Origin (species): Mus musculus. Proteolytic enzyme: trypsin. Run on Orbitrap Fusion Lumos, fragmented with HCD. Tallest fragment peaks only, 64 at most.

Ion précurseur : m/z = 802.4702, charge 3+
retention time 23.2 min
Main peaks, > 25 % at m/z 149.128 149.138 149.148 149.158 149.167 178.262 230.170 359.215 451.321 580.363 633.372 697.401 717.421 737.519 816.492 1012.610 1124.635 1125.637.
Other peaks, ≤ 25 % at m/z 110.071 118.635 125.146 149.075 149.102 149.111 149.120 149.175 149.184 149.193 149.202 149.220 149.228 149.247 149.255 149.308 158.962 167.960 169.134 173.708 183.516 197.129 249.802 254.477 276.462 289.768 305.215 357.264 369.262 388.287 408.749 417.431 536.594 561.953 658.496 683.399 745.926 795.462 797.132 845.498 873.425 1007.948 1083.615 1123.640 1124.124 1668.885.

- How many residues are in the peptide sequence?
  Peptide length = 13 residues.

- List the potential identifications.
  1. (tmtpro)-K(tmtpro)PQSSEQPVVHEK(tmtpro) (prob. 0.99)

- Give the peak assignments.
  697.401: b7^2+, 717.421: y3, 737.519: b1, 451.321: y1, 580.363: y2, 633.372: b6^2+, 1012.610: y6, 359.215: y3^2+, 816.492: y4, 1125.637: y7-17 2nd isotope, 1124.635: y7-17 isotope, 1123.640: y7-17, 369.262: b1^2+, 745.926: b8^2+, 408.749: y4^2+, 305.215: tag ion, 110.071: imm H, 1668.885: y12, 197.129: internal-PV, 795.462: b9^2+, 169.134: internal-PV-28

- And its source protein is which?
  Calpastatin (Cast, P51125), residues 117 to 129.

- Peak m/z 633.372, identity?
  Identity of m/z 633.372: b6^2+ - the first 6 residues (KPQSSE), charge 2+.